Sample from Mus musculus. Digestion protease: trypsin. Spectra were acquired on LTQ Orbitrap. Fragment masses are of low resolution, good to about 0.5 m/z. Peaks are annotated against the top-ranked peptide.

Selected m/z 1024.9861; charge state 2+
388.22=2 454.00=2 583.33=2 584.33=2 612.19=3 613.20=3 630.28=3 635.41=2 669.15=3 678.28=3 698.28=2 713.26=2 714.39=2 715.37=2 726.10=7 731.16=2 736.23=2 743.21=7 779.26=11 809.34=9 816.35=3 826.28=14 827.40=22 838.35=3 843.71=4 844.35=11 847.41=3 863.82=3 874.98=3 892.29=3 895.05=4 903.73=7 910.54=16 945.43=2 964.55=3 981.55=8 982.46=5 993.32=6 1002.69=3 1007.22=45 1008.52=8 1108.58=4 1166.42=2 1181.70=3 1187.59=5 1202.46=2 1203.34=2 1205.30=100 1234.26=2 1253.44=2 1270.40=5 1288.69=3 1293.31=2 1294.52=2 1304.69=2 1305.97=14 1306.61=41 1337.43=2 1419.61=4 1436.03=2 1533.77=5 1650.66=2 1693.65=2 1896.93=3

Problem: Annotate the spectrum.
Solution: 678.28 -> y5 | 779.26 -> y6 | 892.29 -> y7 | 993.32 -> y8 | 1108.58 -> y9 | 1205.30 -> y10 | 1306.61 -> y11 | 1419.61 -> y12 | 1533.77 -> y13 | 1693.65 -> y14 | 847.41 -> y14++ | 630.28 -> b5 | 743.21 -> b6 | 844.35 -> b7 | 1270.40 -> b11 | 1896.93 -> b16 | 1187.59 -> y10-H2O | 1288.69 -> y11-H2O | 612.19 -> b5-H2O | 613.20 -> b5-NH3 | 726.10 -> b6-NH3 | 826.28 -> b7-H2O | 827.40 -> b7-NH3 | 816.35 -> a7

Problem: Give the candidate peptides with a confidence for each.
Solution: LEIC[Carbamidomethyl]NLTPDTLTC[Carbamidomethyl]DSYK[Label:13C(6)]
Chance of being right: 0.99

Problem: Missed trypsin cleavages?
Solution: Zero.

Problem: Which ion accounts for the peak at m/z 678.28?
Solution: m/z 678.28 is due to y5, that is, the last 5 residues (CDSYK), charge 1+.

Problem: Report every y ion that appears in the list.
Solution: y5, y6, y7, y8, y9, y10, y11, y12, y13 and y14.